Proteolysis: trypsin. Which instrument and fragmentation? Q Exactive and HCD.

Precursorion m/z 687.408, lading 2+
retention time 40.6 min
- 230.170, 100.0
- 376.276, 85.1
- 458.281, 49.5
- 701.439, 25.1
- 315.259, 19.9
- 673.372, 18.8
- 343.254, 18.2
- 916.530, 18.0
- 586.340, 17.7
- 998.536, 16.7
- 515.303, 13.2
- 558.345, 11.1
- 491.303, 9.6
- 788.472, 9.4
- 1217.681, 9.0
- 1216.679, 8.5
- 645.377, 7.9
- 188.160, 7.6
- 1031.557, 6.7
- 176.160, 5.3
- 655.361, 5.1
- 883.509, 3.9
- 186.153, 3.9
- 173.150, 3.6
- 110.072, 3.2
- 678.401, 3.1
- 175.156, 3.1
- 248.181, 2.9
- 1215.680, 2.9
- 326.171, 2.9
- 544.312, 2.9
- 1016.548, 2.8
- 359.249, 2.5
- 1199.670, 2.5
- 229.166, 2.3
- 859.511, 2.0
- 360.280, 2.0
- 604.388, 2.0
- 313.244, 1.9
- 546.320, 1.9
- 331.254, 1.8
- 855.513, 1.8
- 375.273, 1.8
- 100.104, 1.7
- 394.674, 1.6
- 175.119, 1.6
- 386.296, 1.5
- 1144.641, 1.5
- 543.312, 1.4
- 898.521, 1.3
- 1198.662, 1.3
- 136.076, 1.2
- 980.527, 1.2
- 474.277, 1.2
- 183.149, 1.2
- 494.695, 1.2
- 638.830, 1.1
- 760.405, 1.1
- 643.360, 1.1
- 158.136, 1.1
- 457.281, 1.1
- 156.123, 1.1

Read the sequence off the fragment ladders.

In neutral form, the 2+ precursor at m/z 687.408 has a mass of 1372.801 Da.

y-ion ladder, read starting at the C-terminus, from H2O plus a proton (19.018):
y1 376.276: +357.258 = K(+229.16)
y2 491.303: +115.027 = D
y3 604.388: +113.085 = L/I
y4 701.439: +97.051 = P
y5 788.472: +87.033 = S
y6 859.511: +71.039 = A
y7 916.530: +57.019 = G
y8 1031.557: +115.027 = D
Mass difference, last y ion to MH+: 342.25 = L/I with the terminal +229.16

For the b series, read from the N-terminus and start from a proton (1.007):
b1 343.254: +342.247 = L/I with the terminal +229.16
b2 458.281: +115.027 = D
b3 515.303: +57.022 = G
b4 586.340: +71.037 = A
b5 673.372: +87.032 = S
b7 883.509: +210.137 = maybe L/I + P; order not shown
b8 998.536: +115.027 = D
Last b ion to whole peptide (MH+, less water): 357.26 = K(+229.16)

The match is (tmt)-IDGASPLDK(tmt) (calculated mass 1372.797 Da). Note that the steps do not separate L from I.

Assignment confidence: firm, 99%
Labelled peaks: 376.276 = y1 | 491.303 = y2 | 604.388 = y3 | 701.439 = y4 | 788.472 = y5 | 859.511 = y6 | 916.530 = y7 | 1031.557 = y8 | 343.254 = b1 | 458.281 = b2 | 515.303 = b3 | 586.340 = b4 | 673.372 = b5 | 883.509 = b7 | 998.536 = b8 | 359.249 = y1-NH3 | 474.277 = y2-NH3 | 898.521 = y7-H2O | 655.361 = b5-H2O | 980.527 = b8-H2O | 315.259 = a1 | 558.345 = a4 | 645.377 = a5 | 855.513 = a7 | 678.401 = precursor-H2O²⁺ | 326.171 = int PLD | 230.170 = tag ion